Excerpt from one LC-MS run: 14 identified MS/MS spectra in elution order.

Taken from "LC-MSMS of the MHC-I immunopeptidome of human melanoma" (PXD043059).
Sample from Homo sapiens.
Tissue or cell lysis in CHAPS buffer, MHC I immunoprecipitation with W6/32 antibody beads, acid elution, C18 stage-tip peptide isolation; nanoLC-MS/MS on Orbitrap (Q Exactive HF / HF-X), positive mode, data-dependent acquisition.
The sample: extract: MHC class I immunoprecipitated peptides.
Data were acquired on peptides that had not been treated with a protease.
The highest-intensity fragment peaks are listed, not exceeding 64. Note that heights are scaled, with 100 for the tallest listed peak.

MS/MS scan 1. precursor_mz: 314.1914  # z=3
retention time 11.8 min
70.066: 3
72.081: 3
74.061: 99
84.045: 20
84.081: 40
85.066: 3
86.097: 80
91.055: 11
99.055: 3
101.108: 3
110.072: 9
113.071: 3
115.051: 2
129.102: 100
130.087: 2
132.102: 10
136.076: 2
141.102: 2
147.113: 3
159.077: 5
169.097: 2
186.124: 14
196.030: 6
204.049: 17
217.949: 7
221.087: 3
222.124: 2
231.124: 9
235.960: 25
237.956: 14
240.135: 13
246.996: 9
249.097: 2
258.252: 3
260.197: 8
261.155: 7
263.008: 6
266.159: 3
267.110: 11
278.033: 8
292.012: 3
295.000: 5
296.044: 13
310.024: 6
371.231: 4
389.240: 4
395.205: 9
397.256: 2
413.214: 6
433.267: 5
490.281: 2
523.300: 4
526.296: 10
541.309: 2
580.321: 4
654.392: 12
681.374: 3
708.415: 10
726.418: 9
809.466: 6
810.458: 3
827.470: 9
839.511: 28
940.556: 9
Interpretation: TGKKHEKL (99%)
Calculated mass: 939.5502 Da; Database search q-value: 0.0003; Order taken from the database: none
Fragment ions: 132.102 y1 | 260.197 y2 | 389.240 y3 | 526.296 y4 | 654.392 y5 | 839.511 y7 | 159.077 b2 | 681.374 b6 | 809.466 b7 | 371.231 y3-H2O | 397.256 b4-H2O | 74.061 a1 | 940.556 p | 395.205 int. KHE | 523.300 int. KKHE | 84.045 immonium E-H2O | 84.081 immonium K-NH3 | 86.097 immonium L/I | 101.108 immonium K | 110.072 immonium H

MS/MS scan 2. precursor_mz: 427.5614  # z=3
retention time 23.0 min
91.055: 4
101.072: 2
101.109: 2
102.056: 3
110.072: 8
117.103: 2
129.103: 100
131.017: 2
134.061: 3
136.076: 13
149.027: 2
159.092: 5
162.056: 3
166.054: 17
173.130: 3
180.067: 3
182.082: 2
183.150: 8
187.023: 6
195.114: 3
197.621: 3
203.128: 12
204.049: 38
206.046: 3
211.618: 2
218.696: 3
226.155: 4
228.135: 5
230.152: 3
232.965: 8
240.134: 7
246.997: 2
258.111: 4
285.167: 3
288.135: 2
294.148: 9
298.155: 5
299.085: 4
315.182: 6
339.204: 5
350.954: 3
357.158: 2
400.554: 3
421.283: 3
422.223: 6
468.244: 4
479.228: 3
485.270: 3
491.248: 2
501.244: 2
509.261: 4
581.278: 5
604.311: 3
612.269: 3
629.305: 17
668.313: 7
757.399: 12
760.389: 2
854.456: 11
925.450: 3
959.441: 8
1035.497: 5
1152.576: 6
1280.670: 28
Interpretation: KVQEKSTWKM[+15.9949] (99%)
Calculated mass: 1279.6595 Da; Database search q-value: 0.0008; Order taken from the database: V2-Q3, T7-W8
Fragment ions: 166.054 y1 | 294.148 y2 | 581.278 y4 | 668.313 y5 | 925.450 y7 | 1152.576 y9 | 485.270 b4 | 230.152 y2-CH4SO | 604.311 y5-CH4SO | 1035.497 y8-H2O | 339.204 b3-NH3 | 468.244 b4-NH3 | 101.109 a1 | 1280.670 p | 101.072 immonium Q | 102.056 immonium E | 159.092 immonium W

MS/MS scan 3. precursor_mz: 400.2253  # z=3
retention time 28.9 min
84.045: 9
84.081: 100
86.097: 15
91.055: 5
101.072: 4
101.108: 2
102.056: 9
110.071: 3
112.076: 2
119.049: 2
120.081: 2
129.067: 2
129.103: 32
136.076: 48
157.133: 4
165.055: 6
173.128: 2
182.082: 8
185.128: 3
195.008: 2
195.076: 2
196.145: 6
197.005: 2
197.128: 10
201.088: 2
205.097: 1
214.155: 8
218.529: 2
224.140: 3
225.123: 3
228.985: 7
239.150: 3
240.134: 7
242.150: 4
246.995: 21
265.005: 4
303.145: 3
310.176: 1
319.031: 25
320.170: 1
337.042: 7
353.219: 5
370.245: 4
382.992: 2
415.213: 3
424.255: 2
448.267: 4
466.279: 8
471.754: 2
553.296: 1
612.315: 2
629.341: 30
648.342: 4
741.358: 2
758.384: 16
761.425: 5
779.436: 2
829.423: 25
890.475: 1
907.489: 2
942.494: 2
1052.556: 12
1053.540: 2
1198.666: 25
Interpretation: KQLAEYRKY (99%)
Calculated mass: 1197.6506 Da; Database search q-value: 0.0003; Order taken from the database: K1-Q2
Fragment ions: 182.082 y1 | 310.176 y2 | 466.279 y3 | 629.341 y4 | 758.384 y5 | 829.423 y6 | 415.213 y6 2+ | 942.494 y7 | 471.754 y7 2+ | 370.245 b3 | 448.267 y3-H2O | 612.315 y4-NH3 | 741.358 y5-NH3 | 1052.556 y8-H2O | 1053.540 y8-NH3 | 239.150 b2-H2O | 240.134 b2-NH3 | 120.081 b2-H2O 2+ | 353.219 b3-NH3 | 424.255 b4-NH3 | 553.296 b5-NH3 | 101.108 a1 | 1198.666 p | 84.045 immonium E-H2O | 84.081 immonium K-NH3 | 86.097 immonium L/I | 101.072 immonium Q | 102.056 immonium E | 136.076 immonium Y

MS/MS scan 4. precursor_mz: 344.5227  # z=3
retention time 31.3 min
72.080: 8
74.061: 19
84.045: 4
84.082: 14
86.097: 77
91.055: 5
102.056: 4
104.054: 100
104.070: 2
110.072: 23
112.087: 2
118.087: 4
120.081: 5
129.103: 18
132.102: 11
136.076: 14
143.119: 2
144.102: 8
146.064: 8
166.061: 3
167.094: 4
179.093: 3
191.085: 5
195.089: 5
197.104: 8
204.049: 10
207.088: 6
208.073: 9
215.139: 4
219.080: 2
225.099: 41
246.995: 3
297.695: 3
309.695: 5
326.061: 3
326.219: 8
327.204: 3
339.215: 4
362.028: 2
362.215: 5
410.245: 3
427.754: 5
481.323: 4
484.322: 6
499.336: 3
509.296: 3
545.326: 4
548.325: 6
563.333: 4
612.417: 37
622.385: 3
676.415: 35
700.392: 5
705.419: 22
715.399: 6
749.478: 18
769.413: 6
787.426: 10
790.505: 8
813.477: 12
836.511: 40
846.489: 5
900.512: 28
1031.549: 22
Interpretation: MSHKRIM[+15.9949]L (99%)
Calculated mass: 1030.5416 Da; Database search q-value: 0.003; Order taken from the database: R5-M7
Fragment ions: 132.102 y1 | 548.325 y4 | 676.415 y5 | 813.477 y6 | 900.512 y7 | 219.080 b2 | 215.139 y2-CH4SO | 484.322 y4-CH4SO | 612.417 y5-CH4SO | 749.478 y6-CH4SO | 836.511 y7-CH4SO | 191.085 a2 | 1031.549 p | 509.296 int. SHKR | 545.326 int. KRIM[+15.9949] | 84.082 immonium K-NH3 | 86.097 immonium L/I | 104.054 immonium M | 110.072 immonium H | 112.087 immonium R-NH3

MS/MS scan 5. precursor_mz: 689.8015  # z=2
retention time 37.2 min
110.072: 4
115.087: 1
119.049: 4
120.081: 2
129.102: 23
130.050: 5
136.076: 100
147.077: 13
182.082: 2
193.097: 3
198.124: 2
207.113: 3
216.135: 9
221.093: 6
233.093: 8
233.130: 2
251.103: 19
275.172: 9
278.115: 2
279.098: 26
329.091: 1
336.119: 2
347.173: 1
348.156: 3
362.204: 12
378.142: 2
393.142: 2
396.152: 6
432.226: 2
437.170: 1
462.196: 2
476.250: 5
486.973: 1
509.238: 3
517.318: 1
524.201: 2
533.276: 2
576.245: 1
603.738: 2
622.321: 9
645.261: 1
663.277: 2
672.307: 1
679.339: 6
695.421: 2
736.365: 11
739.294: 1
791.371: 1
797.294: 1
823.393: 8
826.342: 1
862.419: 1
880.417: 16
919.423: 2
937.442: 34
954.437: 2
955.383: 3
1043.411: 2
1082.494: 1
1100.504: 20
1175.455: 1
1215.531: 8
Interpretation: YDYGGSGGPYSKQ (99%)
Calculated mass: 1377.5837 Da; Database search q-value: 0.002; Order taken from the database: P9-Y10
Fragment ions: 147.077 y1 | 275.172 y2 | 362.204 y3 | 622.321 y5 | 679.339 y6 | 736.365 y7 | 823.393 y8 | 880.417 y9 | 937.442 y10 | 1100.504 y11 | 1215.531 y12 | 279.098 b2 | 130.050 y1-NH3 | 919.423 y10-H2O | 1082.494 y11-H2O | 251.103 a2 | 193.097 int. YG-CO | 198.124 int. SK-H2O | 216.135 int. SK | 221.093 int. YG | 278.115 int. YGG | 336.119 int. DYG | 348.156 int. PYS | 393.142 int. DYGG | 476.250 int. PYSK | 136.076 immonium Y

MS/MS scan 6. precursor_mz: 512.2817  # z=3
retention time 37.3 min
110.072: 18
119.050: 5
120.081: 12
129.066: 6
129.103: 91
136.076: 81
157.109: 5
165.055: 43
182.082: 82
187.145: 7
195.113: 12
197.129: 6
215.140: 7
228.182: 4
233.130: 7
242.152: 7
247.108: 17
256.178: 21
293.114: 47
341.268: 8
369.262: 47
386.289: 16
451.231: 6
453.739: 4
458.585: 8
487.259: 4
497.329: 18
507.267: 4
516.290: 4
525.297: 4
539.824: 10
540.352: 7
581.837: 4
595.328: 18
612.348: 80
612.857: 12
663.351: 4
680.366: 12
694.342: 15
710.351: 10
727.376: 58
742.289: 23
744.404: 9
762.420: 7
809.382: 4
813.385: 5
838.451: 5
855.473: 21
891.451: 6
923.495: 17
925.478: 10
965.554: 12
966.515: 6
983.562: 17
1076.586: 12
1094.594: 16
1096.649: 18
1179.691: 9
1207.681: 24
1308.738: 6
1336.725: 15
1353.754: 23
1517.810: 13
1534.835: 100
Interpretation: RVLQDDKKLQEY (99%)
Calculated mass: 1533.8151 Da; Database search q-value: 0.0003; Order taken from the database: R1-V2
Fragment ions: 182.082 y1 | 680.366 y5 | 923.495 y7 | 256.178 b2 | 369.262 b3 | 497.329 b4 | 612.348 b5 | 727.376 b6 | 855.473 b7 | 983.562 b8 | 1096.649 b9 | 612.857 b10 2+ | 1353.754 b11 | 293.114 y2-H2O | 453.739 y7-NH3 2+ | 595.328 b5-NH3 | 710.351 b6-NH3 | 838.451 b7-NH3 | 965.554 b8-H2O | 539.824 b9-H2O 2+ | 1207.681 b10-NH3 | 1336.725 b11-NH3 | 228.182 a2 | 341.268 a3 | 1534.835 p | 242.152 int. LQ | 136.076 immonium Y

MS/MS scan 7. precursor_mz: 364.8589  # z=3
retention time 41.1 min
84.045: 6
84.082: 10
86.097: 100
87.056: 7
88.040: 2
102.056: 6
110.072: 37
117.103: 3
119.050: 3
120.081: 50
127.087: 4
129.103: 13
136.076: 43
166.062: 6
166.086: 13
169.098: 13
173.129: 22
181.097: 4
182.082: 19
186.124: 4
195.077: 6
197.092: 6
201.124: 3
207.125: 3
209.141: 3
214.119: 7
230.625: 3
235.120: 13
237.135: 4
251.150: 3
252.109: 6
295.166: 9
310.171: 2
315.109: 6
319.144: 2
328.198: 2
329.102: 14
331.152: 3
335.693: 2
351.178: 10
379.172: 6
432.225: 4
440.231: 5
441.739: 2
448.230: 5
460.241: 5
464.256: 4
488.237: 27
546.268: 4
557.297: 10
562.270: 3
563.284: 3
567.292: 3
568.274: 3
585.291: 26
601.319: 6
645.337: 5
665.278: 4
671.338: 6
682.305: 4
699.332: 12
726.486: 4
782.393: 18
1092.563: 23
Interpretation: VNPHVNHLY (99%)
Calculated mass: 1091.5512 Da; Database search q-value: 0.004; Order taken from the database: V1-N2
Fragment ions: 182.082 y1 | 295.166 y2 | 432.225 y3 | 546.268 y4 | 645.337 y5 | 782.393 y6 | 440.231 y7 2+ | 214.119 b2 | 448.230 b4 | 197.092 b2-NH3 | 186.124 a2 | 1092.563 p | 351.178 int. HVN | 488.237 int. HVNH | 585.291 int. PHVNH | 86.097 immonium L/I | 87.056 immonium N | 110.072 immonium H | 136.076 immonium Y

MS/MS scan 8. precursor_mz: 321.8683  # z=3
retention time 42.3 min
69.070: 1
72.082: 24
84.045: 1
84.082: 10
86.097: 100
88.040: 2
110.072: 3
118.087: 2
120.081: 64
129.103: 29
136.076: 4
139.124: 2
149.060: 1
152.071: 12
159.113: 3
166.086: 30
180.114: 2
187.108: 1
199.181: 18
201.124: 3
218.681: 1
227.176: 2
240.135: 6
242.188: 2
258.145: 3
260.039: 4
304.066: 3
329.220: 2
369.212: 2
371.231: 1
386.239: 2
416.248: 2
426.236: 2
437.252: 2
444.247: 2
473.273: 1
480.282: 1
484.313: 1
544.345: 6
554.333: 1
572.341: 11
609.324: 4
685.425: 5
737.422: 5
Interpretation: LIKEKSVF (95%)
Calculated mass: 962.5801 Da; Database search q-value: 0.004; Order taken from the database: K5-V7
Fragment ions: 166.086 y1 | 480.282 y4 | 609.324 y5 | 737.422 y6 | 369.212 y6 2+ | 227.176 b2 | 484.313 b4 | 199.181 a2 | 159.113 int. SV-CO | 187.108 int. SV | 240.135 int. KE-H2O | 242.188 int. IK | 258.145 int. KE | 371.231 int. IKE | 386.239 int. KEK | 444.247 int. EKSV | 473.273 int. KEKS | 72.082 immonium V | 84.045 immonium E-H2O | 84.082 immonium K-NH3 | 86.097 immonium L/I | 120.081 immonium F

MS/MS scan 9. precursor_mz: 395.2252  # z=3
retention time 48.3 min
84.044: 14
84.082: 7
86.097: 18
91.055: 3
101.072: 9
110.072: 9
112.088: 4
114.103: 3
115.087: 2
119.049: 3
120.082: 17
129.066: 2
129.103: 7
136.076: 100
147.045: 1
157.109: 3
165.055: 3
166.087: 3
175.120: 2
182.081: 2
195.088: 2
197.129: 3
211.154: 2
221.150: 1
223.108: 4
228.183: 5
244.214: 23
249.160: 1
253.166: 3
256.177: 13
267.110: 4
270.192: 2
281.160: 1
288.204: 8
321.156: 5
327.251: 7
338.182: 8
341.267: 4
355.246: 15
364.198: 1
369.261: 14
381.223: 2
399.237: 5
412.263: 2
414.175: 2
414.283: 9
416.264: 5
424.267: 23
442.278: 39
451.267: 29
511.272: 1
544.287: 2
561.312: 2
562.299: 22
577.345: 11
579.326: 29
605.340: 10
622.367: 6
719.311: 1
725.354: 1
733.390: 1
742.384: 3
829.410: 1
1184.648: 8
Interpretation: RVVSYQIRY (99%)
Calculated mass: 1182.6509 Da; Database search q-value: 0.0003; Order taken from the database: R1-V2
Fragment ions: 182.081 y1 | 338.182 y2 | 451.267 y3 | 579.326 y4 | 742.384 y5 | 829.410 y6 | 256.177 b2 | 355.246 b3 | 442.278 b4 | 605.340 b5 | 733.390 b6 | 321.156 y2-NH3 | 561.312 y4-H2O | 562.299 y4-NH3 | 725.354 y5-NH3 | 424.267 b4-H2O | 228.183 a2 | 327.251 a3 | 414.283 a4 | 577.345 a5 | 270.192 int. IR | 84.044 immonium Q-NH3 | 86.097 immonium L/I | 101.072 immonium Q | 112.088 immonium R-NH3 | 136.076 immonium Y

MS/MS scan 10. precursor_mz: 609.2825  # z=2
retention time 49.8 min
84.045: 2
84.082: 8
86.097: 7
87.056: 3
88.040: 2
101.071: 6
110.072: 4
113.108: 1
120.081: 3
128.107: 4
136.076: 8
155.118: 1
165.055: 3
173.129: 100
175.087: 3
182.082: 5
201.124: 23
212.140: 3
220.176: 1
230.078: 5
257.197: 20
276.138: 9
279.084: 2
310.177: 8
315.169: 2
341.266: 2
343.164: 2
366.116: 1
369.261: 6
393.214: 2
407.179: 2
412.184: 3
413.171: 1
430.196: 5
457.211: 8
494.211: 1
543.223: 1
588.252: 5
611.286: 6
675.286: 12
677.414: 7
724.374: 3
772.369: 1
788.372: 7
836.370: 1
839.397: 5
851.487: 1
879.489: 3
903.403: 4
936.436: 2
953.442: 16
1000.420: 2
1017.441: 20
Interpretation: TVNDLSMM[+15.9949]KY (90%); alternatively TVNDLSM[+15.9949]MKY (5%)
Same sequence; the site is what is uncertain.
Calculated mass: 1216.5468 Da; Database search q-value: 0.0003; Order taken from the database: T1-V2
Fragment ions under the best match: 182.082 y1 | 310.177 y2 | 457.211 y3 | 588.252 y4 | 675.286 y5 | 788.372 y6 | 903.403 y7 | 1017.441 y8 | 201.124 b2 | 315.169 b3 | 430.196 b4 | 393.214 y3-CH4SO | 611.286 y5-CH4SO | 724.374 y6-CH4SO | 839.397 y7-CH4SO | 953.442 y8-CH4SO | 1000.420 y8-NH3 | 412.184 b4-H2O | 413.171 b4-NH3 | 173.129 a2 | 230.078 int. ND | 276.138 int. M[+15.9949]K | 279.084 int. MM[+15.9949] | 343.164 int. NDL | 366.116 int. SMM[+15.9949] | 407.179 int. MM[+15.9949]K | 494.211 int. SMM[+15.9949]K | 84.082 immonium K-NH3 | 86.097 immonium L/I | 87.056 immonium N | 88.040 immonium D | 136.076 immonium Y

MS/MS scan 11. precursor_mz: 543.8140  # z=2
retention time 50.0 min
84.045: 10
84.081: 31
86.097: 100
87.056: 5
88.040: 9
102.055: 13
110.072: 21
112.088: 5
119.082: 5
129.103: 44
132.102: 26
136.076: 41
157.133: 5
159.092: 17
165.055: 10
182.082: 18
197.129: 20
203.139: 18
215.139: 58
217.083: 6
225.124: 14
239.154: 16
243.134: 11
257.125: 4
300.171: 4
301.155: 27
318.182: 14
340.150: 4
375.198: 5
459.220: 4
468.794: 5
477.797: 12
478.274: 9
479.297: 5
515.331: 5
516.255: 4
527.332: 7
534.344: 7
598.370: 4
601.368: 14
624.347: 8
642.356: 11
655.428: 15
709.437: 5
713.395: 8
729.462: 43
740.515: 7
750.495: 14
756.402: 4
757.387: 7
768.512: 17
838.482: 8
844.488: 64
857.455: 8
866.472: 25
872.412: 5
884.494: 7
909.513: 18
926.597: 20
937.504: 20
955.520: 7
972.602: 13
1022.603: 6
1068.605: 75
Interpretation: ELDKRIEAL (99%)
Calculated mass: 1085.6081 Da; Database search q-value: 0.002; Order taken from the database: E1-L2, I6-E7
Fragment ions: 132.102 y1 | 203.139 y2 | 601.368 y5 | 729.462 y6 | 844.488 y7 | 243.134 b2 | 642.356 b5 | 884.494 b7 | 955.520 b8 | 225.124 b2-H2O | 340.150 b3-H2O | 624.347 b5-H2O | 866.472 b7-H2O | 937.504 b8-H2O | 102.055 a1 | 215.139 a2 | 527.332 int. KRIE | 84.045 immonium E-H2O | 84.081 immonium K-NH3 | 86.097 immonium L/I | 88.040 immonium D | 112.088 immonium R-NH3

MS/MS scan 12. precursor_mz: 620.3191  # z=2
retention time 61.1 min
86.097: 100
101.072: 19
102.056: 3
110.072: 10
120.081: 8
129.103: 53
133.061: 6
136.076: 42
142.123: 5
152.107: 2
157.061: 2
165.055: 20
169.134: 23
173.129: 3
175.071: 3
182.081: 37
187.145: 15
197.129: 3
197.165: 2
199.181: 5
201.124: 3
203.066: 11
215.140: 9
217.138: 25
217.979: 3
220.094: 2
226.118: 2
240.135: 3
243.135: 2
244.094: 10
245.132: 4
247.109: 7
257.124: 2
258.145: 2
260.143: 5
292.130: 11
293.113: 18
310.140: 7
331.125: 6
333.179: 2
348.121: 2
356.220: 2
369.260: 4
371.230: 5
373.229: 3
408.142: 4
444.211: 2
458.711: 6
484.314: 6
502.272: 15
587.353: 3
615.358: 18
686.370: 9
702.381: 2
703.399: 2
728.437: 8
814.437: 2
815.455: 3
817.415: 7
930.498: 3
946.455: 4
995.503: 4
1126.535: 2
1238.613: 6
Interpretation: IMKEILSDQY (99%)
Calculated mass: 1238.6217 Da; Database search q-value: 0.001; Order taken from the database: S7-D8
Fragment ions: 182.081 y1 | 310.140 y2 | 995.503 y8 | 1126.535 y9 | 245.132 b2 | 373.229 b3 | 502.272 b4 | 615.358 b5 | 728.437 b6 | 930.498 b8 | 292.130 y2-H2O | 293.113 y2-NH3 | 408.142 y3-NH3 | 217.138 a2 | 173.129 int. LS-CO | 175.071 int. SD-CO | 201.124 int. LS | 203.066 int. SD | 215.140 int. EI-CO | 240.135 int. KE-H2O | 243.135 int. EI | 244.094 int. DQ | 258.145 int. KE | 260.143 int. MK | 331.125 int. SDQ | 356.220 int. EIL | 371.230 int. KEI | 444.211 int. LSDQ | 484.314 int. KEIL | 86.097 immonium L/I | 101.072 immonium Q | 102.056 immonium E | 136.076 immonium Y

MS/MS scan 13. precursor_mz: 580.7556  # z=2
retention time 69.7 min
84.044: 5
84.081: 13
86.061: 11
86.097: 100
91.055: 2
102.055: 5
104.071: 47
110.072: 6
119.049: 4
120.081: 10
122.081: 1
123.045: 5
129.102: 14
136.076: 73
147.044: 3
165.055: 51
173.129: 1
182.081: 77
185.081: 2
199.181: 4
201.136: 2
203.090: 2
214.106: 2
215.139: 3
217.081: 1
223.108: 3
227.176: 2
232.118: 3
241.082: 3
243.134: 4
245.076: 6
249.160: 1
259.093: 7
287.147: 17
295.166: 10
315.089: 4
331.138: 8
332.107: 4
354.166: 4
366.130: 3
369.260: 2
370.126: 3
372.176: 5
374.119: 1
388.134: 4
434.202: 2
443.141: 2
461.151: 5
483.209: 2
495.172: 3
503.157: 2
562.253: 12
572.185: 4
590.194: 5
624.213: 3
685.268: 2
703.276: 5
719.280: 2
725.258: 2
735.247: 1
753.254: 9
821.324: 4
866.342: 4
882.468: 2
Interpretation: YSDEEELLY (99%)
Calculated mass: 1159.4921 Da; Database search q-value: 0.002; Order taken from the database: Y1-D3
Fragment ions: 182.081 y1 | 295.166 y2 | 366.130 b3 | 495.172 b4 | 624.213 b5 | 753.254 b6 | 866.342 b7 | 735.247 b6-H2O | 223.108 a2 | 725.258 a6 | 199.181 int. LL-CO | 215.139 int. EL-CO | 217.081 int. DE-CO | 227.176 int. LL | 241.082 int. EE-H2O | 243.134 int. EL | 245.076 int. DE | 259.093 int. EE | 332.107 int. SDE | 354.166 int. EEL-H2O | 370.126 int. EEE-H2O | 372.176 int. EEL | 374.119 int. DEE | 388.134 int. EEE | 461.151 int. SDEE | 84.044 immonium E-H2O | 86.097 immonium L/I | 102.055 immonium E | 136.076 immonium Y

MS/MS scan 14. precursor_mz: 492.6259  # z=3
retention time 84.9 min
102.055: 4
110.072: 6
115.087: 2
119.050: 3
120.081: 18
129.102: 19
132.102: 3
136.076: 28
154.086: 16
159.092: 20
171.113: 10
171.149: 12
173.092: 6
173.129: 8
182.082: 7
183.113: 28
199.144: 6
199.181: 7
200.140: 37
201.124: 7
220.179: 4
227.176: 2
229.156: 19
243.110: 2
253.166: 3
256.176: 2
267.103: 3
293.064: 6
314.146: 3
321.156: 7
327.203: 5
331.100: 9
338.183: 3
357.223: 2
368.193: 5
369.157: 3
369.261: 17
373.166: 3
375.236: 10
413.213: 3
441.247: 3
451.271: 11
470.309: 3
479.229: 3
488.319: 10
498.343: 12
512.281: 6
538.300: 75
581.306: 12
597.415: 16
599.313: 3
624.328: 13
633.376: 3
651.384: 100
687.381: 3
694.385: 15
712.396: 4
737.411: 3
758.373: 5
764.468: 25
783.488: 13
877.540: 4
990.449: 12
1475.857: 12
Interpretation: VVQNASLILSIRY (99%)
Calculated mass: 1474.8508 Da; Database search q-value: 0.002; Order taken from the database: none
Fragment ions: 182.082 y1 | 338.183 y2 | 451.271 y3 | 538.300 y4 | 651.384 y5 | 764.468 y6 | 199.144 b2 | 327.203 b3 | 441.247 b4 | 512.281 b5 | 599.313 b6 | 712.396 b7 | 321.156 y2-NH3 | 633.376 y5-H2O | 581.306 b6-H2O | 694.385 b7-H2O | 171.149 a2 | 1475.857 p | 173.129 int. SL-CO | 183.113 int. SL-H2O | 199.181 int. LI-CO | 201.124 int. SL | 227.176 int. LI | 243.110 int. QN | 314.146 int. QNA | 357.223 int. SIR | 413.213 int. VQNA | 470.309 int. LSIR | 136.076 immonium Y